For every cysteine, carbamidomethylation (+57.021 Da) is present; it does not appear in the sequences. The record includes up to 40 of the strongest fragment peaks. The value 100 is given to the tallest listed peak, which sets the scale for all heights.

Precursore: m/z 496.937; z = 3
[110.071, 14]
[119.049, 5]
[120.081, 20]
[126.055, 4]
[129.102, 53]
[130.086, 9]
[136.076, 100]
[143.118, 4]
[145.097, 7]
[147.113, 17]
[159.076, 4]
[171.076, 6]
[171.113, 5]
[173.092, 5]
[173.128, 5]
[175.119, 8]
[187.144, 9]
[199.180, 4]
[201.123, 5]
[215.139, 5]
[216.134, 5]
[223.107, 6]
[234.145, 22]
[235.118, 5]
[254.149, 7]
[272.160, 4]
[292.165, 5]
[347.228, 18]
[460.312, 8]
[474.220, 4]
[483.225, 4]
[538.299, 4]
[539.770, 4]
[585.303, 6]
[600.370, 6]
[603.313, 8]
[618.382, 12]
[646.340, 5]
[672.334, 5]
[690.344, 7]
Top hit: ESYKLSYGTILSK
Certainty: highly likely, 90%
Molecular formula: C68H109N15O22 | Monoisotopic mass: 1487.7872 Da | Matched intensity: 71% | Backbone bonds with an ion: 5 of 12 | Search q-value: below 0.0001 | Source protein: DNA-directed RNA polymerase subunit beta' (rpoC, B6ENR2) | Residues: 993-1005 | Taxon: Aliivibrio salmonicida | Stretches of unproven order: E1-Y7, G8-T9
Assignments: 136.08: imm. Y; 129.10: y1-18; 234.15: y2; 347.23: y3; 147.11: y1; 618.38: y6; 130.09: y1-17; 187.14: int. TI-28; 603.31: b5-18; 460.31: y4; 254.15: int. GTI-18; 690.34: b6-18; 600.37: y6-18; 201.12: int. LS; 215.14: int. TI; 216.13: y2-18; 292.17: int. YK; 173.13: int. LS-28; 159.08: int. GT; 272.16: int. GTI

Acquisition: Organism(s): Aliivibrio salmonicida LFI1238. The sample: strain: LFI1238; medium: minimal medium with 1% beta-chitin as sole carbon source; time: mid-exponential phase. Peptides were generated by digestion with trypsin. Spectra from Q Exactive, fragmentation method HCD.